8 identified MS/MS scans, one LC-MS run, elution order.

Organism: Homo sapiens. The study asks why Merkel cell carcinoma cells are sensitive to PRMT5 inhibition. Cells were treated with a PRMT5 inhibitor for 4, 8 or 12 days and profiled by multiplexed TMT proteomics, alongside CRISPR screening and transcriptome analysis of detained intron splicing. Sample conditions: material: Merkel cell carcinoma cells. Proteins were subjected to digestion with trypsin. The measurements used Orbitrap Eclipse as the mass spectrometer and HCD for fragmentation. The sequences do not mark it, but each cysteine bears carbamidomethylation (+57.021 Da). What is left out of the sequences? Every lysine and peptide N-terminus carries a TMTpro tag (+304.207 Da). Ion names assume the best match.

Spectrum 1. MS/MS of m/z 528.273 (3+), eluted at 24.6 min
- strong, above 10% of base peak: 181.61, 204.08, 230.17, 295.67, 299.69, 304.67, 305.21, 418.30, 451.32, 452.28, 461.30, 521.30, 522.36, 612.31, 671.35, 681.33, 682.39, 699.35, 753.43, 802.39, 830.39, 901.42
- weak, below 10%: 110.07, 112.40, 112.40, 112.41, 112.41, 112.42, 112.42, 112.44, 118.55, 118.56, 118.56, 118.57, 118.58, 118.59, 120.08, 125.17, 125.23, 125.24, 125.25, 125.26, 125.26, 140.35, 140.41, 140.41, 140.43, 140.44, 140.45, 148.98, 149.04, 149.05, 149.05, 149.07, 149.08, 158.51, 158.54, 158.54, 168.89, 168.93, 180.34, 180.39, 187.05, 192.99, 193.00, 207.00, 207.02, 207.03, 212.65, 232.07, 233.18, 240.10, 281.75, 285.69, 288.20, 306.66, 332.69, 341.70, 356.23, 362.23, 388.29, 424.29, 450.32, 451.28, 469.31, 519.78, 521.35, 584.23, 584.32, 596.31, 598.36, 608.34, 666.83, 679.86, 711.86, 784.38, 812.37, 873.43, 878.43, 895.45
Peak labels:
451.32 → y1 +K
522.36 → y2 +A
682.39 → y3 +C
341.70 → y3^2+
753.43 → y4 +A
452.28 → b1 +F
612.31 → b2 +C
699.35 → b3 +S
830.39 → b4 +M
901.42 → b5 +A
681.33 → b3-H2O
812.37 → b4-H2O
424.29 → a1
584.32 → a2
671.35 → a3
802.39 → a4
873.43 → a5
204.08 → AC-CO internal
232.07 → AC internal
120.08 → immonium F
305.21 → cleaved tag
Best hit: FCSMACAK [firm, 99%]

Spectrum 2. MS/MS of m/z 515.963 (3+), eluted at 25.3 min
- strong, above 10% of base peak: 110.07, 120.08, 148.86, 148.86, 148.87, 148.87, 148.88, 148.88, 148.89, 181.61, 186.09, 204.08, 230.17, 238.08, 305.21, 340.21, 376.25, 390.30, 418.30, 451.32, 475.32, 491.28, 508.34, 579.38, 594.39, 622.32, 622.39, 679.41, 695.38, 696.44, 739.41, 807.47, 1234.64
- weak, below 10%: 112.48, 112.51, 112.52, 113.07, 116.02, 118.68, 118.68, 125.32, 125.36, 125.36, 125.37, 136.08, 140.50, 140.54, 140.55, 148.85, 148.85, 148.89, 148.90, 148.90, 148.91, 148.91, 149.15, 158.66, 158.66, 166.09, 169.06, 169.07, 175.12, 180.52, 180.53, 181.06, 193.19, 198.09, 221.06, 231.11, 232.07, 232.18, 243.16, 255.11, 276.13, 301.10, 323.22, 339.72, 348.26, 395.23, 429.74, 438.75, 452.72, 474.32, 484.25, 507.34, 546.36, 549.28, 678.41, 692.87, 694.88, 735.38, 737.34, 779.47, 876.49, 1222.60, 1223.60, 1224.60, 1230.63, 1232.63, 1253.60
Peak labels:
451.32 → y1 +K
508.34 → y2 +G
579.38 → y3 +A
739.41 → y4 +C
418.30 → b1 +I
475.32 → b2 +G
622.39 → b3 +F
679.41 → b4 +G
807.47 → b5 +Q
390.30 → a1
594.39 → a3
779.47 → a5
186.09 → GQ internal
204.08 → CA-CO internal
232.07 → CA internal
120.08 → immonium F
305.21 → cleaved tag
Best hit: IGFGQCAGK [firm, 99%]

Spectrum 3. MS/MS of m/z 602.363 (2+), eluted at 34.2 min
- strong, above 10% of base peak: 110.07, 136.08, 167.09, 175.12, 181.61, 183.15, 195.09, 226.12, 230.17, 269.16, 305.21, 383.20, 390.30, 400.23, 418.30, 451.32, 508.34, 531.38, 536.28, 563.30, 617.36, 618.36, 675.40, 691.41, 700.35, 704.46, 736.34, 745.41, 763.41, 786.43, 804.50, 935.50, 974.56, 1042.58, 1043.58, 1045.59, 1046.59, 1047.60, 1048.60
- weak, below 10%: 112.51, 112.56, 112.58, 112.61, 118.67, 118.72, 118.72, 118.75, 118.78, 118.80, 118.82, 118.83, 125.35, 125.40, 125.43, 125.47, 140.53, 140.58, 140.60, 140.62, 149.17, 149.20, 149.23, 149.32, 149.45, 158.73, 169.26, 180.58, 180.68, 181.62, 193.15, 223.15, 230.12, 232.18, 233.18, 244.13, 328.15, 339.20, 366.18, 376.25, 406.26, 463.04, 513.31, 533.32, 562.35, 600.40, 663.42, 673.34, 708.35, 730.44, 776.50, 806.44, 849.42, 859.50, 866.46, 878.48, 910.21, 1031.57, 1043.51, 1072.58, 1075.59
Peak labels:
175.12 → y1 +R
400.23 → y3 +PQ
513.31 → y4 +L
673.34 → y5 +C
786.43 → y6 +L
418.30 → b1 +I
531.38 → b2 +L
691.41 → b3 +C
804.50 → b4 +L
383.20 → y3-NH3
390.30 → a1
663.42 → a3
776.50 → a4
305.21 → cleaved tag
Best hit: ILCLPQR [good, 95%]

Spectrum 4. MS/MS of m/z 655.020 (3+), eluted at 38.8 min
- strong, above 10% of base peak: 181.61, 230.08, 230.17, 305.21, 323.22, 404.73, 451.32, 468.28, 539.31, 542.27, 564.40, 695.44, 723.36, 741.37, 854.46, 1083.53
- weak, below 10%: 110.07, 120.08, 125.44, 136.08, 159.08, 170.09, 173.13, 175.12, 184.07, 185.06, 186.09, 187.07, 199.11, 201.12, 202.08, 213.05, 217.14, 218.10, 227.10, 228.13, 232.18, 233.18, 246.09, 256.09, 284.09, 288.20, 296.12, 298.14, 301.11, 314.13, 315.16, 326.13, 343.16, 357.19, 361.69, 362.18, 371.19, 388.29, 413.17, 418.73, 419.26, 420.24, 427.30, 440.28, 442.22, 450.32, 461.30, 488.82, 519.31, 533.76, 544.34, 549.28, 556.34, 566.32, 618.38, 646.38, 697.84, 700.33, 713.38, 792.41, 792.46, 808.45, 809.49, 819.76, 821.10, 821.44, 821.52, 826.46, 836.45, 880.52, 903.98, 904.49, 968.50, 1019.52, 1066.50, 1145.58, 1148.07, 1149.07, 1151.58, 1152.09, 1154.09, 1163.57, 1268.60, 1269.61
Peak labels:
451.32 → y1 +K
564.40 → y2 +L
695.44 → y3 +M
809.49 → y4 +N
880.52 → y5 +A
468.28 → b1 +Y
539.31 → b2 +A
741.37 → b4 +DS
854.46 → b5 +L
968.50 → b6 +N
1083.53 → b7 +D
1268.60 → b9 +AN
792.46 → y4-NH3
723.36 → b4-H2O
836.45 → b5-H2O
1066.50 → b7-NH3
440.28 → a1
713.38 → a4
826.46 → a5
159.08 → AD-CO internal
173.13 → SL-CO internal
186.09 → AN internal
187.07 → AD internal
201.12 → SL internal
202.08 → ND-CO internal
218.10 → NM-CO internal
228.13 → LN internal
230.08 → ND internal
246.09 → NM internal
301.11 → NDA internal
315.16 → SLN internal
343.16 → LND internal
136.08 → immonium Y
305.21 → cleaved tag
1269.61 → b9 M+1
Best hit: YADSLNDANMLK [firm, 99%]

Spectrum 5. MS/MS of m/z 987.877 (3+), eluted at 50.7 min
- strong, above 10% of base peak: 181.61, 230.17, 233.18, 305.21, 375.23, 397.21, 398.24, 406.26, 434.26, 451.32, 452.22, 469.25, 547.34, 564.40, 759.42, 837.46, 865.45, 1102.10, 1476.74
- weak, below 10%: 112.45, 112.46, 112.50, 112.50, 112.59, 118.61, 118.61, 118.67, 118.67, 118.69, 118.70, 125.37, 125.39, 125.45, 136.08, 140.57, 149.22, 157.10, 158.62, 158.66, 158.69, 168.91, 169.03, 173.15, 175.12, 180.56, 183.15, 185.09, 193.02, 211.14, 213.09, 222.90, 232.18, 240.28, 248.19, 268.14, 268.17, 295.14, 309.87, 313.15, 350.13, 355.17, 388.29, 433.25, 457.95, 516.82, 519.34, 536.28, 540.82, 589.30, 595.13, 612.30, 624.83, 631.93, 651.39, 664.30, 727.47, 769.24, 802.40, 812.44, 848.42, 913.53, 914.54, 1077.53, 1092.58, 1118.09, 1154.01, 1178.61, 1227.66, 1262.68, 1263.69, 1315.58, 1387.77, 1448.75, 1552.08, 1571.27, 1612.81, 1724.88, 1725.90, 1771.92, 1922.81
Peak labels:
451.32 → y1 +K
564.40 → y2 +L
727.47 → y3 +Y
913.53 → y5 +GE
1102.10 → y18^2+
434.26 → b1 +E
547.34 → b2 +L
759.42 → b4 +PD
1227.66 → b8
812.44 → b12^2+
1118.09 → b19^2+
406.26 → a1
519.34 → a2
268.17 → PLG internal
295.14 → PSQ-H2O internal
313.15 → PSQ internal
350.13 → GEY internal
397.21 → PLGE internal
469.25 → PSQR internal
136.08 → immonium Y
305.21 → cleaved tag
914.54 → y5 M+1
Best hit: ELPDPSQRPLGEPSAGLGEYLK [good, 90%]

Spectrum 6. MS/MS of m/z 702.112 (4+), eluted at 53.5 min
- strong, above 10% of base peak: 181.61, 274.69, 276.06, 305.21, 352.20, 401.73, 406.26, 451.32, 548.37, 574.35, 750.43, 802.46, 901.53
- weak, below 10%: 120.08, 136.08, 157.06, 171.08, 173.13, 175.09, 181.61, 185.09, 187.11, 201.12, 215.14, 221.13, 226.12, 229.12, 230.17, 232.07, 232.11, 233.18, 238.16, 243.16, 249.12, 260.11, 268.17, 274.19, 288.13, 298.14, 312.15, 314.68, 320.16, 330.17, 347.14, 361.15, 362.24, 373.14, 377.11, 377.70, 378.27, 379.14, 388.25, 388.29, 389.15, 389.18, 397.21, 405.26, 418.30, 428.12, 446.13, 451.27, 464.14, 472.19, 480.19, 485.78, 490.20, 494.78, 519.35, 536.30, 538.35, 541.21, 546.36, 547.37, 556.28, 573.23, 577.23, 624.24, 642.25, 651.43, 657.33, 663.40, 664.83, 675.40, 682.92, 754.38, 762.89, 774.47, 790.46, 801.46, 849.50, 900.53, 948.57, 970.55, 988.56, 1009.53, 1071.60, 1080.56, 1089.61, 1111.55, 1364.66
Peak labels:
451.32 → y1 +K
548.37 → y2 +P
274.69 → y2^2+
663.40 → y3 +D
750.43 → y4 +S
849.50 → y5 +V
1009.53 → y6 +C
1080.56 → y7 +A
406.26 → b1 +T
574.35 → b3 +PA
802.46 → b5 +EV
901.53 → b6 +V
988.56 → b7 +S
1089.61 → b8 +T
1364.66 → b10 +CD
970.55 → b7-H2O
1071.60 → b8-H2O
378.27 → a1
546.36 → a3
774.47 → a5
187.11 → VS internal
201.12 → EV-CO internal
215.14 → IT internal
221.13 → TF-CO internal
229.12 → EV internal
232.07 → AC internal
232.11 → CV-CO internal
249.12 → TF internal
260.11 → CV internal
276.06 → CD internal
298.14 → PAE internal
312.15 → DIT-H2O internal
320.16 → TFA internal
330.17 → DIT internal
347.14 → CVS internal
377.11 → TCD internal
379.14 → FAC internal
389.15 → CDI internal
397.21 → PAEV internal
464.14 → STCD internal
480.19 → TFAC internal
490.20 → TCDI internal
120.08 → immonium F
305.21 → cleaved tag
Best hit: TPAEVVSTCDITFACVSDPK [firm, 99%]

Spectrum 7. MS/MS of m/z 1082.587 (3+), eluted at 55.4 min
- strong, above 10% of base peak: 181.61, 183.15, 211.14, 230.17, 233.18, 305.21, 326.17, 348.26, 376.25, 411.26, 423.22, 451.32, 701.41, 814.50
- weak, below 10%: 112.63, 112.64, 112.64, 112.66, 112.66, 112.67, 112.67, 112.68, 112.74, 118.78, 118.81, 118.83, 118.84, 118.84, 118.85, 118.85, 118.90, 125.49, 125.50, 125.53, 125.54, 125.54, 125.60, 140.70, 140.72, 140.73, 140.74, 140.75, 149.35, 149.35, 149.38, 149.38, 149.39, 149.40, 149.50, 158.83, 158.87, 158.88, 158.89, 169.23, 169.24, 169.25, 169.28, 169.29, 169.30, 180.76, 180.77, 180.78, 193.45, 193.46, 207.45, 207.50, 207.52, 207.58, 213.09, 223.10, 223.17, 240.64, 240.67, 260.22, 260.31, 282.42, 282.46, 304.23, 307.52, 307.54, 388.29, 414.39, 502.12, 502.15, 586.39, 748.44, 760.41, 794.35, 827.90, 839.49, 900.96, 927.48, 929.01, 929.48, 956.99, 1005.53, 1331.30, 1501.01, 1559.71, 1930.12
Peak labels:
451.32 → y1 +K
927.48 → y5
956.99 → y11^2+
1005.53 → y12^2+ +P
376.25 → b1 +A
586.39 → b3 +PL
701.41 → b4 +D
814.50 → b5 +I
348.26 → a1
326.17 → PLD internal
423.22 → PIPD internal
760.41 → PKDD internal
839.49 → PPPKD internal
305.21 → cleaved tag
Best hit: APLDIPIPDPPPKDDEMETDK [good, 90%]

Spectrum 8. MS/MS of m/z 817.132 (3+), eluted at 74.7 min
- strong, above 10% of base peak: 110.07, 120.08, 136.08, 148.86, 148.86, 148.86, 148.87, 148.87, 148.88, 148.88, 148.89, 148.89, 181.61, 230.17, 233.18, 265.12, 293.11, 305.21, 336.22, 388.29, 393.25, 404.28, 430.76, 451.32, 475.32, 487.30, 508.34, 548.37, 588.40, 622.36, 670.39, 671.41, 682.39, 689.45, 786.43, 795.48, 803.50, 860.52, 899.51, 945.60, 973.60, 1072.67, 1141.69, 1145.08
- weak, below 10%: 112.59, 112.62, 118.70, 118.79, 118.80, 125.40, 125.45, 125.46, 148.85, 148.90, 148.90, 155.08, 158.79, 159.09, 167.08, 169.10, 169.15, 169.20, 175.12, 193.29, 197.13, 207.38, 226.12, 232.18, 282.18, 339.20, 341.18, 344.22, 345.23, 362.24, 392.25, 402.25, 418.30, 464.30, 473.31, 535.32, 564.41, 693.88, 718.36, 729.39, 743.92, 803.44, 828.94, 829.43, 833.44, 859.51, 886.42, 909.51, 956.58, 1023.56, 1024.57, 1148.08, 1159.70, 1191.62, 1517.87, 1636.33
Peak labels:
451.32 → y1 +K
508.34 → y2 +G
671.41 → y3 +Y
786.43 → y4 +D
899.51 → y5 +L
1191.62 → y7 +YE
362.24 → b1 +G
475.32 → b2 +I
588.40 → b3 +L
689.45 → b4 +T
803.50 → b5 +N
860.52 → b6 +G
973.60 → b7 +L
1072.67 → b8 +V
1159.70 → b9 +S
956.58 → b7-NH3
1141.69 → b9-H2O
945.60 → a7
136.08 → immonium Y
305.21 → cleaved tag
Best hit: GILTNGLVSVYELDYGK [firm, 99%]